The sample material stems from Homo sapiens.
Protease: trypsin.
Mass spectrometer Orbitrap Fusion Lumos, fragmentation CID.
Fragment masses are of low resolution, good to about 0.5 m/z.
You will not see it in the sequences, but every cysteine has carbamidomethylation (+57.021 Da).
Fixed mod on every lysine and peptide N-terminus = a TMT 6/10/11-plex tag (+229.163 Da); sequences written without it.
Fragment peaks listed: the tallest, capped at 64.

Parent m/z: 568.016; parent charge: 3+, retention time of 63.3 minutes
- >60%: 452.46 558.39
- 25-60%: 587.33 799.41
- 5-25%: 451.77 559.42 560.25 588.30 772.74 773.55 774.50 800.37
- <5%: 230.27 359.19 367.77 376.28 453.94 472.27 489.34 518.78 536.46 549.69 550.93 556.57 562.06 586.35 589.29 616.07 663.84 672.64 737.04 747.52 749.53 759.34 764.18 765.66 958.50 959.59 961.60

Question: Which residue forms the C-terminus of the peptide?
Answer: Lysine, symbol K.

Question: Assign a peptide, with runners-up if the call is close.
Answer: ELDPDGLKK [almost certain, 98%]

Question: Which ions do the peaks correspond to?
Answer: 359.19 = b1; 376.28 = y1; 452.46 = y4^2; 558.39 = y6^2; 562.06 = p-H2O^3; 587.33 = b3; 588.30 = b3 13C; 672.64 = y8^2; 799.41 = b5; 800.37 = b5 13C

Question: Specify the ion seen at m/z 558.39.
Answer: Ion: y6^2. m/z: 558.39. Corresponds to the last 6 residues (PDGLKK), charge 2+.